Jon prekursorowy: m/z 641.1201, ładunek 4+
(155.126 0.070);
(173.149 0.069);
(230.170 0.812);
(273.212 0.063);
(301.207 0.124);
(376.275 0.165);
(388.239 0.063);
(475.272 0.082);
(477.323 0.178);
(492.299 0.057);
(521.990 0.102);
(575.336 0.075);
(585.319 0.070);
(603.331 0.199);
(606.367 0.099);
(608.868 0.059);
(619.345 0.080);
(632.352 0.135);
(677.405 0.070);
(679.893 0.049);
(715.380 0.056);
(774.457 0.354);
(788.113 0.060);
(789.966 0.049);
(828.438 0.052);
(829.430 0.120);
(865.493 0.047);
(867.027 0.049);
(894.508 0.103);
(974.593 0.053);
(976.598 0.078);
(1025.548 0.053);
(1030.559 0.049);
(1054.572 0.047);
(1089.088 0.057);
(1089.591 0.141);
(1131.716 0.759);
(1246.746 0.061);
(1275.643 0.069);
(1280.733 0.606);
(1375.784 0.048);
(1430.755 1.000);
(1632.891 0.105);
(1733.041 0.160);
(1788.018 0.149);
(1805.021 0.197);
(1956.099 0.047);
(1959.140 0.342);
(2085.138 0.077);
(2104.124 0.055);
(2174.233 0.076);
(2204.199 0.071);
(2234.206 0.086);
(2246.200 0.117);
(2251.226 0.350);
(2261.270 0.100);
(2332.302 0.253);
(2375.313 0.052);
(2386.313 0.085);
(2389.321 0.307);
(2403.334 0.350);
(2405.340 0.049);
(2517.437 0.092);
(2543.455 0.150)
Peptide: [TMT6plex]-ASSQPEK[TMT6plex]EDK[TMT6plex]PAETK[TMT6plex]
Confidence: very strong
Runners-up: none in contention
Mods: a TMT 6/10/11-plex tag on the N-terminus, a TMT 6/10/11-plex tag on K7, a TMT 6/10/11-plex tag on K10 and a TMT 6/10/11-plex tag on K15
Chemical formula: C100[13C]16H193N23[15N]4O36
Calculated monoisotopic mass: 2560.4520 Da
Precursor mass error: -0.3 ppm
Intensity explained: 56%
Bond coverage: 13 of 14
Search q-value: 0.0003
Neutral mass: 2560.451 Da
Residues the ladder does not order: P5-E6
Explained peaks: 376.275 = y1, 477.323 = y2, 606.367 = y3, 677.405 = y4, 774.457 = y5, 1131.716 = y6, 1246.746 = y7, 1375.784 = y8, 1733.041 = y9, 867.027 = y9^2, 1959.140 = y11, 2174.233 = y13, 2261.270 = y14, 301.207 = b1, 388.239 = b2, 475.272 = b3, 603.331 = b4, 829.430 = b6, 1430.755 = b9, 1788.018 = b10, 894.508 = b10^2, 1956.099 = b12, 2085.138 = b13, 585.319 = b4-18, 273.212 = a1, 575.336 = a4, 230.170 = cleaved tag

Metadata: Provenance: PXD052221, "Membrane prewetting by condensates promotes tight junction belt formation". Taxonomy: Canis lupus familiaris. Sample details: strain: MDCK-II. Protein cleavage by trypsin. These spectra were measured on Orbitrap Fusion Lumos.